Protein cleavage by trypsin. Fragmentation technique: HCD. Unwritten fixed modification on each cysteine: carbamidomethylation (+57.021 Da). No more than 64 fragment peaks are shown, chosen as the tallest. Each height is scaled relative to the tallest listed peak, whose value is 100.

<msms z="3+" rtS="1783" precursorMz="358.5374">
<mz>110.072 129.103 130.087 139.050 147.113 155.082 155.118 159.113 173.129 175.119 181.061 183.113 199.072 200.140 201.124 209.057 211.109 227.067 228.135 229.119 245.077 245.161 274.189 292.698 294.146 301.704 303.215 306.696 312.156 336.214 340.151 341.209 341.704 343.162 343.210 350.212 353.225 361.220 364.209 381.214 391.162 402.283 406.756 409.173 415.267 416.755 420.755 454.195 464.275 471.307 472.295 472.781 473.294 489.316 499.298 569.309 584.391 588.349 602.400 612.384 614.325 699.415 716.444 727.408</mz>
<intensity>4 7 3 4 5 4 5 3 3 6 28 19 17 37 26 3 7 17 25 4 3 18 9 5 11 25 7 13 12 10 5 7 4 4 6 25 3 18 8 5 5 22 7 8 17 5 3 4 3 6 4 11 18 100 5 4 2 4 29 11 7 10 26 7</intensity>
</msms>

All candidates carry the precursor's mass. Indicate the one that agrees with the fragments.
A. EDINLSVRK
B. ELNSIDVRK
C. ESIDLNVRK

A; EDINLSVRK.

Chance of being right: 0.99
Assigned peaks: 147.113 y1, 303.215 y2, 402.283 y3, 489.316 y4, 245.161 y4++, 602.400 y5, 301.704 y5++, 716.444 y6, 415.267 y7++, 472.781 y8++, 245.077 b2, 129.103 y1-H2O, 130.087 y1-NH3, 471.307 y4-H2O, 584.391 y5-H2O, 292.698 y5-H2O++, 699.415 y6-NH3, 350.212 y6-NH3++, 406.756 y7-NH3++, 227.067 b2-H2O, 340.151 b3-H2O, 454.195 b4-H2O, 173.129 int(LS-CO), 183.113 int(LS-H2O), 200.140 int(IN-CO), 201.124 int(LS), 228.135 int(IN), 229.119 int(DI), 343.162 int(DIN), 343.210 int(SVR)